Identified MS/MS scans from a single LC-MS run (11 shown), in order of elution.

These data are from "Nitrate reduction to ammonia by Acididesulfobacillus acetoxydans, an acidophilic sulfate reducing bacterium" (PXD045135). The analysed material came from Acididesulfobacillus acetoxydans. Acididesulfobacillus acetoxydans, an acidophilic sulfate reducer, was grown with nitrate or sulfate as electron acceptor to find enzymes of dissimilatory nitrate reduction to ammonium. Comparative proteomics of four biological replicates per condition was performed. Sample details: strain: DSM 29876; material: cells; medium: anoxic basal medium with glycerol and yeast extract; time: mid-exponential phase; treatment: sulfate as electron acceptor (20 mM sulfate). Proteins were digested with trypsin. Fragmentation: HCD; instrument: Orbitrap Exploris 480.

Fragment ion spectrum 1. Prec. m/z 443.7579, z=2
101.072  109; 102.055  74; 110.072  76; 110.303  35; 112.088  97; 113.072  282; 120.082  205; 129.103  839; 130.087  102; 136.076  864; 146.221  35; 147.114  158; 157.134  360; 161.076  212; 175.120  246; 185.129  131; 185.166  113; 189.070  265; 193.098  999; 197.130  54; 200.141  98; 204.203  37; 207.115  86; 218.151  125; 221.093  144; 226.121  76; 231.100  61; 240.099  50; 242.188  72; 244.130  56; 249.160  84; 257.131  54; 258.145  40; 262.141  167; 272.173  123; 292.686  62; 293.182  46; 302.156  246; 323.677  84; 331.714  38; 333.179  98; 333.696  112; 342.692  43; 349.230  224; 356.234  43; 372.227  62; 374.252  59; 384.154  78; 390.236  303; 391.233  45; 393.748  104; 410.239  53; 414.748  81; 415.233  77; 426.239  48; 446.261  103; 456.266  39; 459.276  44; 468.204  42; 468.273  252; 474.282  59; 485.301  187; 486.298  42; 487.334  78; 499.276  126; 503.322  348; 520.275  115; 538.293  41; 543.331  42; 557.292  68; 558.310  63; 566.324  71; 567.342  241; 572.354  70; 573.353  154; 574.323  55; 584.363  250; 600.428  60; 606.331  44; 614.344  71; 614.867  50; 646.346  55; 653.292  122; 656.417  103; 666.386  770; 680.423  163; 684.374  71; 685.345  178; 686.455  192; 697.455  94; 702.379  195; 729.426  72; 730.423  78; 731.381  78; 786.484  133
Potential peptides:
  ALQQIDAK | 90%
Neutral mass: 885.501 Da
Fragment annotation: 129.103 y1-H2O, 157.134 a2, 702.379 y6, 147.114 y1, 185.129 b2, 218.151 y2, 101.072 Imm-Q, 446.261 y4, 130.087 y1-NH3, 333.179 y3, 200.141 y2-H2O, 684.374 y6-H2O, 557.292 y5-NH3, 574.323 y5, 342.692 y6-H2O^2

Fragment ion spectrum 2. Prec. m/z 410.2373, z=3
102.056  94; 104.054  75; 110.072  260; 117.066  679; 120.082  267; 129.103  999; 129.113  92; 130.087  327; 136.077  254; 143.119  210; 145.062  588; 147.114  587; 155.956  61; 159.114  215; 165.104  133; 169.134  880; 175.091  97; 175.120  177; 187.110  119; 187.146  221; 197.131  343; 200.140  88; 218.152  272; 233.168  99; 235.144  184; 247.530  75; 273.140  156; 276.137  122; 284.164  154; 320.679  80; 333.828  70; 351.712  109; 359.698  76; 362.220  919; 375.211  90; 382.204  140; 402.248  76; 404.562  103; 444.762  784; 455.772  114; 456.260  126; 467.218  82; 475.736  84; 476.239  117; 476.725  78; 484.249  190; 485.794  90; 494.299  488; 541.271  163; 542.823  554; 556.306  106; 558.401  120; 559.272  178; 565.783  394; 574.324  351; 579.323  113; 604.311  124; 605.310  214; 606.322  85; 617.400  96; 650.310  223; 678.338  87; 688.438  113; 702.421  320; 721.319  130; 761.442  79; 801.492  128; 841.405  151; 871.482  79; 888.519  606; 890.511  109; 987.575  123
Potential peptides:
  GSPVSVKENIAK | 99%
Neutral mass: 1227.690 Da
Fragment annotation: 129.103 y1-H2O, 362.220 y10^3, 444.762 y8^2, 117.066 a2, 888.519 y8, 145.062 b2, 147.114 y1, 542.823 y10^2, 494.299 y9^2, 574.324 y5, 130.087 y1-NH3, 702.421 y6, 218.152 y2, 284.164 int. SPV, 801.492 y7, 987.575 y9, 351.712 y6^2, 556.306 y5-H2O, 404.562 p-NH3^3, 102.056 Imm-E, 200.140 y2-H2O, 871.482 y8-NH3

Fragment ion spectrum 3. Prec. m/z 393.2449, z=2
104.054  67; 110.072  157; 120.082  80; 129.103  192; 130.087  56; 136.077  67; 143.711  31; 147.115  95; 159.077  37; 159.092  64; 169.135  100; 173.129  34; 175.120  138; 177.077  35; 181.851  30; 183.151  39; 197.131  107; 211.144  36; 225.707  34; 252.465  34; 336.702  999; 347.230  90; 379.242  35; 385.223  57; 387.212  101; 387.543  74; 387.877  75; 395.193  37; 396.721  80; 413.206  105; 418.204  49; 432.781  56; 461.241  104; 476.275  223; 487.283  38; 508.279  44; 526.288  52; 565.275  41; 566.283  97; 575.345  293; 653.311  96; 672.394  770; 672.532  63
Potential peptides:
  IPVESLK | 99%
Neutral mass: 784.475 Da
Fragment annotation: 336.702 y6^2, 672.394 y6, 575.345 y5, 476.275 y4, 129.103 y1-H2O, 197.131 int. PV, 413.206 int. PVES, 169.135 int. PV-CO, 147.115 y1, 347.230 y3, 130.087 y1-NH3, 526.288 b5, 508.279 b5-H2O, 183.151 a2, 211.144 b2

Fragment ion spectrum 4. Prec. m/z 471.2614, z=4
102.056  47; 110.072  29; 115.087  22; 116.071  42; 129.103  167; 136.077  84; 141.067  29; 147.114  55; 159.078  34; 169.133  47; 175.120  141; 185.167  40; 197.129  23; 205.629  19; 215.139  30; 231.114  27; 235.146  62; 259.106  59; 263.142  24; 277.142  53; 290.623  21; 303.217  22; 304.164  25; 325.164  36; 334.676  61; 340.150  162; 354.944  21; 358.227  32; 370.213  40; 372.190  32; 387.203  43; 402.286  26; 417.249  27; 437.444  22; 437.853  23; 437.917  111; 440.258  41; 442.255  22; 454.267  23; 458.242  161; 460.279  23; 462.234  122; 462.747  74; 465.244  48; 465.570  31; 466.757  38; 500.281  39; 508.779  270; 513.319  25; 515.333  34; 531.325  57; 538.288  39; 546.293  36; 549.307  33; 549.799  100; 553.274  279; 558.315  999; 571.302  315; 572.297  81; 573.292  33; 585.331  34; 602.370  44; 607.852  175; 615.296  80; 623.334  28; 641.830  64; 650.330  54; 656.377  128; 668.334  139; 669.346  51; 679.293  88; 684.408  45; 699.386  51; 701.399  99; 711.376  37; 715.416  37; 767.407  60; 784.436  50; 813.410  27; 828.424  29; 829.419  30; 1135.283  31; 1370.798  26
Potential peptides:
  EGRLDPVVGREKEIER | 99%
Neutral mass: 1881.016 Da
Fragment annotation: 558.315 y9^2, 553.274 b5-H2O, 508.779 y8^2, 607.852 y10^2, 175.120 y1, 668.334 b6, 656.377 y11^2, 437.917 y11^3, 549.799 y9-NH3^2, 334.676 b6^2, 767.407 b7, 650.330 b6-H2O, 277.142 b5-H2O^2, 169.133 int. PV-CO, 102.056 a1, 466.757 p-H2O^4, 325.164 b3-H2O, 546.293 y4, 159.078 a2, 549.307 y9-H2O^2, 417.249 y3, 304.164 y2, 197.129 int. PV

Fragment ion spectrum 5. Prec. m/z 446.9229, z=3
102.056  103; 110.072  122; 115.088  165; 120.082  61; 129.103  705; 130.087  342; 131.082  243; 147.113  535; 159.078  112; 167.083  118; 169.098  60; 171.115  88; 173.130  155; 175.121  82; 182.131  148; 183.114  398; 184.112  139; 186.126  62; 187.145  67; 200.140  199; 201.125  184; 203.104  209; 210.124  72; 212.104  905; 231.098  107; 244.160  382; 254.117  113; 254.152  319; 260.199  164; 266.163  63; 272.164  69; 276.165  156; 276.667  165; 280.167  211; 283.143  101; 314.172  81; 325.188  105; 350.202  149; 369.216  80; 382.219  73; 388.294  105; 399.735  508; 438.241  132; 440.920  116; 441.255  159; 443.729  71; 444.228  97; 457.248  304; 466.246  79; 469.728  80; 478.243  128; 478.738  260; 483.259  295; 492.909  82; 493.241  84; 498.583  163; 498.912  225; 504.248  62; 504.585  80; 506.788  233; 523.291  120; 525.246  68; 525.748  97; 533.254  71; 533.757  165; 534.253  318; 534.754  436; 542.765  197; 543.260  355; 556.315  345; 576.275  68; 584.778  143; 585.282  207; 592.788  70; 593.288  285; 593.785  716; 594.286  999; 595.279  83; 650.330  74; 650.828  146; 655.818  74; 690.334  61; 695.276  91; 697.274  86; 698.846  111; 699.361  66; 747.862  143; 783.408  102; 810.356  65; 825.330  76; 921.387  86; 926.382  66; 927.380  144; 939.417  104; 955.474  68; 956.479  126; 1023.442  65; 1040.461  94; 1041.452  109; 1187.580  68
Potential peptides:
  QVVVDVPDVRGR | 90%
Neutral mass: 1337.747 Da
Fragment annotation: 399.735 y7^2, 244.160 y4^2, 556.315 y10^2, 457.248 y8^2, 506.788 y9^2, 200.140 a2, 441.255 p-NH3^3, 350.202 y6^2, 523.291 b5-H2O, 440.920 p-H2O^3, 175.121 y1, 210.124 b2-H2O

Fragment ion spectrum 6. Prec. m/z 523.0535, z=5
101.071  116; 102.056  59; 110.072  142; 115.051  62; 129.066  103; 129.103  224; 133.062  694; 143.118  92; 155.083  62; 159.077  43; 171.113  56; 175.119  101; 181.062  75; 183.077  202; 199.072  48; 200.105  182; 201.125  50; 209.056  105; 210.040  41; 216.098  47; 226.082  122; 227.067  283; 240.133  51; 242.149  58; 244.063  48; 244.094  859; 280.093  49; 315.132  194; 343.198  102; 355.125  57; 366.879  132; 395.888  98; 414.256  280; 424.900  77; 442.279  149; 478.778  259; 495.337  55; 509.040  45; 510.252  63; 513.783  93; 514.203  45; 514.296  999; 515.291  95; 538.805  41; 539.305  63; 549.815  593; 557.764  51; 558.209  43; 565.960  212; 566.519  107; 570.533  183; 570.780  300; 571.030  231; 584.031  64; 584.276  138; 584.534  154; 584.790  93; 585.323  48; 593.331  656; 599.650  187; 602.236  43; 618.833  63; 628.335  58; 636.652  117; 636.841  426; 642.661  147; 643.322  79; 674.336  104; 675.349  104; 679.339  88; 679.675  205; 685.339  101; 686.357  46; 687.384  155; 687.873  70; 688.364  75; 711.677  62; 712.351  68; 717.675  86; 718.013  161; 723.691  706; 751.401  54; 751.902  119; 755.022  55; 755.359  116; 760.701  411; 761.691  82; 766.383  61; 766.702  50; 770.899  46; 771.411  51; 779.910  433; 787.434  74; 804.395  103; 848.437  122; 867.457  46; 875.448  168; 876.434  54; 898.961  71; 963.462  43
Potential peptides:
  DQAQDQETHGGATSSAAEHFLRVR | 99%
Neutral mass: 2610.231 Da
Fragment annotation: 514.296 y8^2, 244.094 b2, 723.691 y20^3, 593.331 y10^2, 549.815 y9^2, 779.910 y15^2, 636.841 y11^2, 227.067 b2-NH3, 414.256 y6^2, 478.778 y7^2, 565.960 y16^3, 315.132 b3, 599.650 y17^3, 200.105 int. QA, 642.661 y18^3, 110.072 Imm-H, 366.879 y9^3, 848.437 y16^2, 226.082 b2-H2O, 101.071 Imm-Q, 129.066 int. GA, 343.198 y8^3, 685.339 y19^3, 175.119 y1, 395.888 y10^3, 424.900 y11^3, 898.961 y17^2, 115.051 int. GG, 766.383 y21^3, 102.056 Imm-E, 628.335 y11-NH3^2, 751.401 y14^2, 216.098 a2, 770.899 y15-H2O^2, 558.209 b5, 159.077 int. SA

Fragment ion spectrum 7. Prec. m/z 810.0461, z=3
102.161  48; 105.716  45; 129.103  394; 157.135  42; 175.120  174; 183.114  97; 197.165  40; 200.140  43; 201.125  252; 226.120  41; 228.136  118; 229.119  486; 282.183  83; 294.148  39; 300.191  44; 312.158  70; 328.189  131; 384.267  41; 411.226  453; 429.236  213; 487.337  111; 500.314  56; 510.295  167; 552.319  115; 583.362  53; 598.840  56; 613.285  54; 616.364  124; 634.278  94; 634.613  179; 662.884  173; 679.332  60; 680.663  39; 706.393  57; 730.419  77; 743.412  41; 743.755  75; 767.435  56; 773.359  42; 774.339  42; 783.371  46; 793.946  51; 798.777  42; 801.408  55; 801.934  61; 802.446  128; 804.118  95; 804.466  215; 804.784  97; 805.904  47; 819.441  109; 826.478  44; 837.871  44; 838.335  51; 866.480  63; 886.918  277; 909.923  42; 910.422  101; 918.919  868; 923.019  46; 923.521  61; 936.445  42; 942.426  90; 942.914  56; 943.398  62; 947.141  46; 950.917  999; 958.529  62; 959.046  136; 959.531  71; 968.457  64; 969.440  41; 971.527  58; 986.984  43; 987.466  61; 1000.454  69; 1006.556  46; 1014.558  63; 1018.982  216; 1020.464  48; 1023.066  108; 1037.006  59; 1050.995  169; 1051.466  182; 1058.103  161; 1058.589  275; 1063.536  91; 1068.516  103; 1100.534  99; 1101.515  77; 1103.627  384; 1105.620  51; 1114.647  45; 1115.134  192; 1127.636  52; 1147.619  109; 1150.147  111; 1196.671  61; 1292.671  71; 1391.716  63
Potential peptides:
  VEVTVPEEYM(ox)GDVIGDM(ox)NSRR | 90%
Neutral mass: 2427.116 Da
Fragment annotation: 950.917 y16^2, 918.919 y16-CH4SO^2, 229.119 b2, 411.226 b4-H2O, 201.125 a2, 429.236 b4, 175.120 y1, 510.295 b5-H2O, 328.189 b3, 1063.536 y9, 1000.454 y17^2, 968.457 y17-CH4SO^2, 679.332 y5, 300.191 a3, 837.871 y14^2
Likely also present: KAIAQAIEQKDKPYLQDLAKR, charge 3, m/z 809.79; its peaks: 200.140 b2, 487.337 y4, 583.362 b6, 730.419 y6, 1103.627 y9, 1196.671 b11

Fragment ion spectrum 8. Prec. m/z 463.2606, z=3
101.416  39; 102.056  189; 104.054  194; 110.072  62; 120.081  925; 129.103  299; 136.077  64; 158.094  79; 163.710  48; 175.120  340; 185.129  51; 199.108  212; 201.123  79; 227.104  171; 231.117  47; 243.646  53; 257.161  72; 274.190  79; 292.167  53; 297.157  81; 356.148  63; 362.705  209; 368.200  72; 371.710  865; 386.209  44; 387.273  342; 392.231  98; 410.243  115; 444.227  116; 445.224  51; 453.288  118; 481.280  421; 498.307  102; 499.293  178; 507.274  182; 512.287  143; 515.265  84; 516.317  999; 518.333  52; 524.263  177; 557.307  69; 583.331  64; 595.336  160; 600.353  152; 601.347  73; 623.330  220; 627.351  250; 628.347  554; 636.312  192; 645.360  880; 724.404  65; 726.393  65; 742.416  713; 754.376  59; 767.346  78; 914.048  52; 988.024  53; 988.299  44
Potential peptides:
  EGKLAFPEELVR | 99%
Neutral mass: 1386.760 Da
Fragment annotation: 516.317 y4, 120.081 Imm-F, 645.360 y5, 371.710 y6^2, 742.416 y6, 628.347 b6-H2O, 481.280 b5-H2O, 387.273 y3, 175.120 y1, 627.351 y5-H2O, 199.108 int. PE-CO, 362.705 y6-H2O^2, 102.056 a1, 499.293 b5, 227.104 int. PE, 410.243 b4-H2O, 498.307 y4-H2O, 297.157 b3-H2O, 158.094 y1-NH3, 274.190 y2, 601.347 y10^2, 257.161 y2-NH3, 724.404 y6-H2O, 726.393 b7-NH3, 356.148 int. PEE, 185.129 int. LA
Likely also present: RFYGVMEGQFR, charge 3, m/z 463.90; its peaks: 507.274 y4, 524.263 b4, 623.330 b5, 636.312 y5, 754.376 b6

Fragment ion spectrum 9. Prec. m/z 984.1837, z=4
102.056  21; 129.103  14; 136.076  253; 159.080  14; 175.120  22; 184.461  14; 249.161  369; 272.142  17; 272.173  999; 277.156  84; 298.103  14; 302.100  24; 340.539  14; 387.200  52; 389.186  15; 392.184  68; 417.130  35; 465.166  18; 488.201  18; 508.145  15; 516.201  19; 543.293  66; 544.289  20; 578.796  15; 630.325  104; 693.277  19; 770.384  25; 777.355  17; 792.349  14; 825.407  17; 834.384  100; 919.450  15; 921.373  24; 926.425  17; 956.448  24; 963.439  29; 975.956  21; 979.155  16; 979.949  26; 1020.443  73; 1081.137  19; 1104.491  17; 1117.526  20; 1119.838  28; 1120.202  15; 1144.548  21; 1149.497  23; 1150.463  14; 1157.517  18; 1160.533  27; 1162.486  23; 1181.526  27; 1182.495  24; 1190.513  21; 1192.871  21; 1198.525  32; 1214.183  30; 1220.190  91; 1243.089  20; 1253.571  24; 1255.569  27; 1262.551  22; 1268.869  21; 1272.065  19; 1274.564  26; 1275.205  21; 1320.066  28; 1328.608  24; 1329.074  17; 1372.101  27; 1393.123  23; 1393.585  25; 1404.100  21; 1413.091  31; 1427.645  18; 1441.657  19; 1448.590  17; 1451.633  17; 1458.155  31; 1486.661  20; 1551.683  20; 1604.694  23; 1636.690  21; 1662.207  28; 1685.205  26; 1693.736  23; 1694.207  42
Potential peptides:
  LYDGEDVEGFNQKDLKDLM(ox)QEGDEEGEGM(ox)SGVDPR | 99%
Neutral mass: 3932.706 Da
Fragment annotation: 272.173 y2, 249.161 a2, 136.076 Imm-Y, 630.325 y6, 834.384 y8, 277.156 b2, 1020.443 y10, 392.184 b3, 543.293 y5, 387.200 y3, 417.130 int. DGED, 963.439 y9, 1320.066 b23-NH3^2, 1181.526 y32^3, 1393.585 y13, 770.384 y8-CH4SO, 921.373 b8, 1328.608 b23^2, 302.100 int. DGE, 956.448 y10-CH4SO, 1393.123 b24^2, 1162.486 y21^2, 1149.497 y11, 175.120 y1, 1262.551 b22-NH3^2, 102.056 Imm-E, 693.277 b6, 1081.137 y29^3, 465.166 int. YDGE, 777.355 y7, 926.425 b16^2, 389.186 y7^2, 792.349 b7

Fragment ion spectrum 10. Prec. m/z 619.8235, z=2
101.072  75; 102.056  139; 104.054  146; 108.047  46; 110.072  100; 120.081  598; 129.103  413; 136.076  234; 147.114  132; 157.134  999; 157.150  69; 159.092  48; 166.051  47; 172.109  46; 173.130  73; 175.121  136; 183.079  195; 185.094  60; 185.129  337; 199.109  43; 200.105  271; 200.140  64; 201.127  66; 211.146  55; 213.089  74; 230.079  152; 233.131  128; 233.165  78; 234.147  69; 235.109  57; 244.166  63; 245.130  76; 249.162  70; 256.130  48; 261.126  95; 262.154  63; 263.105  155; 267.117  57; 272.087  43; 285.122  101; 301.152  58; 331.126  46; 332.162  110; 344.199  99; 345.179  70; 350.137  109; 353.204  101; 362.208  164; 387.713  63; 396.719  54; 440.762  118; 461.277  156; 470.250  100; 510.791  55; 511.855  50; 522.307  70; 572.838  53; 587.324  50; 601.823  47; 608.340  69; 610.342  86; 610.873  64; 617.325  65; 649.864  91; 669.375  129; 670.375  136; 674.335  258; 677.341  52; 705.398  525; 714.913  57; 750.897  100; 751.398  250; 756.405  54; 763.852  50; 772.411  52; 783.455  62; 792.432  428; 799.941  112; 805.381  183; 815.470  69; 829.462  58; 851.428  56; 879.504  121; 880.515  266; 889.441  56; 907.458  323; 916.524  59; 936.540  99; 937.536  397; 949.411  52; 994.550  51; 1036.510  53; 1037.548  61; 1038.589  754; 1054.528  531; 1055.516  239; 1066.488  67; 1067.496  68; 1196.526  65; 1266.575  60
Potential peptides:
  AIFDSPFVQSK | 90%
Neutral mass: 1237.632 Da
Fragment annotation: 157.134 a2, 120.081 Imm-F, 1054.528 y9, 705.398 y6, 792.432 y7, 129.103 y1-H2O, 185.129 b2, 907.458 y8, 362.208 y3, 461.277 y4, 147.114 y1, 332.162 int. SPF, 350.137 int. FDS, 353.204 y6^2, 344.199 y3-H2O, 101.072 Imm-Q, 345.179 y3-NH3, 608.340 y5, 234.147 y2, 387.713 y7-H2O^2, 889.441 y8-H2O, 396.719 y7^2, 1036.510 y9-H2O
Likely also present: AQTGPIFLAYR, charge 2, m/z 618.84; its peaks: 175.121 y1, 200.105 b2, 301.152 b3, 522.307 y4, 669.375 y5, 936.540 y8

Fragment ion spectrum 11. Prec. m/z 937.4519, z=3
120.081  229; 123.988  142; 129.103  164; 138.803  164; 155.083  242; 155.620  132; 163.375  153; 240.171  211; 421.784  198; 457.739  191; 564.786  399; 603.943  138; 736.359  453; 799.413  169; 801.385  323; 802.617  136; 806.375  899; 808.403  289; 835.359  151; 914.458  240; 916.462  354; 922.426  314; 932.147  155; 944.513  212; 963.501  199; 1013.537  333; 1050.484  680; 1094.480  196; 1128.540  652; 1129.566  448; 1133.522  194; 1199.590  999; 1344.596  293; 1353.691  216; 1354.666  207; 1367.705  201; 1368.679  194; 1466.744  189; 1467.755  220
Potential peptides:
  AERDLSELVDAPGIFM(ox)GADAPYEEAK | 90%
Neutral mass: 2809.334 Da
Fragment annotation: 1199.590 b11, 806.375 y15^2, 1050.484 y10, 1128.540 b10, 736.359 y6, 564.786 b10^2, 1013.537 b9, 801.385 b7, 922.426 y8, 1344.596 y12, 155.083 int. PG, 914.458 b8, 120.081 Imm-F, 1467.755 b14 M+1, 1353.691 b13, 1133.522 y11-CH4SO, 457.739 b8^2, 1466.744 b14, 129.103 y1-H2O